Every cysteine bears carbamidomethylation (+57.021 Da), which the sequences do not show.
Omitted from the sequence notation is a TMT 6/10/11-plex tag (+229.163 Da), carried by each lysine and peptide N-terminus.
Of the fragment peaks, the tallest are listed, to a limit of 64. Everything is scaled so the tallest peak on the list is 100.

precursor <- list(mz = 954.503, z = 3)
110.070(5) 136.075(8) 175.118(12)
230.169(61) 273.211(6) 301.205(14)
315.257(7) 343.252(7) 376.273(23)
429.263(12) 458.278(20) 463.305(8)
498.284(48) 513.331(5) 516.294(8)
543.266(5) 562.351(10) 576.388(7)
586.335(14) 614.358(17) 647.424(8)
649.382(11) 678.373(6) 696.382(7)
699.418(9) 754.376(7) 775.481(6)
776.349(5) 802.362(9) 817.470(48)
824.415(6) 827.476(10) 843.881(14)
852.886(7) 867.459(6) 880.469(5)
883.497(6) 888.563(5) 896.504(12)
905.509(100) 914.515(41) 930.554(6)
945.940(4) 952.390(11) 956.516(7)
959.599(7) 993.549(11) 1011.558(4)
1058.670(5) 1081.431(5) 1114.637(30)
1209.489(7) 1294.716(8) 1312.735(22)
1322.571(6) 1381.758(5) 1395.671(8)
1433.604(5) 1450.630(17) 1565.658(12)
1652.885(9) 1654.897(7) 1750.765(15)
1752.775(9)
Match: QQNSHGGFSSTQDTVVALQALSK
Est. probability: 90%
Other possibilities: -
PTMs: only the fixed ones
Theoretical neutral mass: 2860.5085 Da
Matched intensity: 21%
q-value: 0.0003
Precursor neutral mass: 2860.487 Da
Interpreted peaks:
| m/z | ion |
|---|---|
| 230.169 | whole tag |
| 376.273 | y1 |
| 843.881 | b14-H2O^2 |
| 802.362 | b13^2 |
| 647.424 | y4 |
| 463.305 | y2 |
| 576.388 | y3 |
| 959.599 | y7 |
| 852.886 | b14^2 |
| 824.415 | b5 |
| 775.481 | y5 |
| 888.563 | y6 |
| 1058.670 | y8 |
| 110.070 | imm H |
| 543.266 | b8^2 |

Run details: The protease here was trypsin. Frag. method: HCD.